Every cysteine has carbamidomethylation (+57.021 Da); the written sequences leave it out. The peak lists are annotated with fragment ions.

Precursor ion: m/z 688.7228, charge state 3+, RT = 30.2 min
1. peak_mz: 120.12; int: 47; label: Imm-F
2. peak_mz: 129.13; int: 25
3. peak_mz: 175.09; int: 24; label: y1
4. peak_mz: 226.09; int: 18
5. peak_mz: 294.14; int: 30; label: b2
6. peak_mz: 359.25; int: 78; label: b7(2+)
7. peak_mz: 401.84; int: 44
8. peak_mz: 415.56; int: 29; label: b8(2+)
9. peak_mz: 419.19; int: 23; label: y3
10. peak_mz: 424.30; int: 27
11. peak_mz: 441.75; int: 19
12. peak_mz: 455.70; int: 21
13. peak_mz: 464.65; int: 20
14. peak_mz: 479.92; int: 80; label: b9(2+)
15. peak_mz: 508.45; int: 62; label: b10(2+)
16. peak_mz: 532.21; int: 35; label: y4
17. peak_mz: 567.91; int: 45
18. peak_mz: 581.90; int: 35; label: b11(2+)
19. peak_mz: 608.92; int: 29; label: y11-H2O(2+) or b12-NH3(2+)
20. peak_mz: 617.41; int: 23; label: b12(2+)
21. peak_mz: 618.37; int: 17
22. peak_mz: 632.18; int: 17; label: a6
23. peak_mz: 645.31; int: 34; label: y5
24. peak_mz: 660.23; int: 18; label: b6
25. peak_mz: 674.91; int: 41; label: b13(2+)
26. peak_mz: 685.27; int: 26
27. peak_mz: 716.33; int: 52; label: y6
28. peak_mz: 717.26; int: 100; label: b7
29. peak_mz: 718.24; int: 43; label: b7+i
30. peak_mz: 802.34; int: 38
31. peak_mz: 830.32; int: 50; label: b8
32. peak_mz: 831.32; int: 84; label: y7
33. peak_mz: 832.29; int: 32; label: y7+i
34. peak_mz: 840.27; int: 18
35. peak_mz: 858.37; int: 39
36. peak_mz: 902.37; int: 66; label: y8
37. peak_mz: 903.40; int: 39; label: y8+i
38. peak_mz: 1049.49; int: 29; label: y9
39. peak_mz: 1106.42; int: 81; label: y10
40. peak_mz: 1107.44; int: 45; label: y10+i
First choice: HRPVGIGIQGFADALILMR [near certain, 99%]
Modified residues: none
Formula: C93H154N28O23S
Precursor mass error: +0.2 ppm
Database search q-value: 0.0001
Protein: Ribonucleoside-diphosphate reductase large subunit (RnrL, P48591)
Residues: 509-527
Observed mass: 2063.147 Da

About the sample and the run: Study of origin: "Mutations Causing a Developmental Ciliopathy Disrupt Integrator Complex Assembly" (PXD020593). The study's record names Drosophila melanogaster and Homo sapiens. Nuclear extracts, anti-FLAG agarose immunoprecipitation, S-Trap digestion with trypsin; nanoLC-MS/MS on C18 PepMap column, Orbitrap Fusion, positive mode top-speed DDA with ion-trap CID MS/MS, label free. Experimental condition: strain: S2. The proteins underwent trypsin digestion. Instrument = Orbitrap Fusion. Fragment m/z values are accurate only to about 0.5.